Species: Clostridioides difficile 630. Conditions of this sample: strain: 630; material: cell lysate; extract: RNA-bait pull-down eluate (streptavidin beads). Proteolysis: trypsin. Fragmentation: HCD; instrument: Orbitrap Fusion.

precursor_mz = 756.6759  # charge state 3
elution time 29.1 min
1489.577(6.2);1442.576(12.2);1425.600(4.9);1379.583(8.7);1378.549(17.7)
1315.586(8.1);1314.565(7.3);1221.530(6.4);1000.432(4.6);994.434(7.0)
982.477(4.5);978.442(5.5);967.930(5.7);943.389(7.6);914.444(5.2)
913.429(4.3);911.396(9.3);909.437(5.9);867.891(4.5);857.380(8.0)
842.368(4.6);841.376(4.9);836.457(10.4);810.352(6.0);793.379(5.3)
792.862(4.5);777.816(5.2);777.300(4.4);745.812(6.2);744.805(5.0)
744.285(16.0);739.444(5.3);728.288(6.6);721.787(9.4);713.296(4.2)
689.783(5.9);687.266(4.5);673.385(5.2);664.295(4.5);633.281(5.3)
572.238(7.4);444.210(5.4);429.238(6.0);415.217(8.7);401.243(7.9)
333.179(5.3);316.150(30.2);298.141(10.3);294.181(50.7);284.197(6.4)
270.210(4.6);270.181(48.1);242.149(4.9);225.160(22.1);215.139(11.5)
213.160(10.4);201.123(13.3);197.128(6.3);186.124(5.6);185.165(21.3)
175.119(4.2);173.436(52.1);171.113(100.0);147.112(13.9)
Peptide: VAVLSDIQGM[Oxidation]EDHLGDM[Dioxidation]DFK
How sure: 0.85
Alternatives: none in contention
Modifications: oxidation on M10 and dioxidation on M17
Formula: C95H150N24O36S2
Precursor mass error: -1.2 ppm
Intensity explained: 58%
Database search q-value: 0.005
Labelled peaks: y1 147.112; b2 171.113; internal VL-CO 185.165; internal LS 201.123; internal VL 213.160; internal IQ 242.149; b3 270.181; internal AVL 284.197; y2 294.181; internal LSD-H2O 298.141; internal LSD 316.150; internal VLSD 415.217; internal SDIQ 444.210; y4 572.238; y5 687.266; y12-CH4SO^2+ 689.783; y12^2+ 721.787; y6 744.285; y13-NH3^2+ 777.300; y14-CH4SO^2+ 810.352; y14^2+ 842.368; y7 857.380; y16^2+ 943.389; y8 994.434; y12 1442.576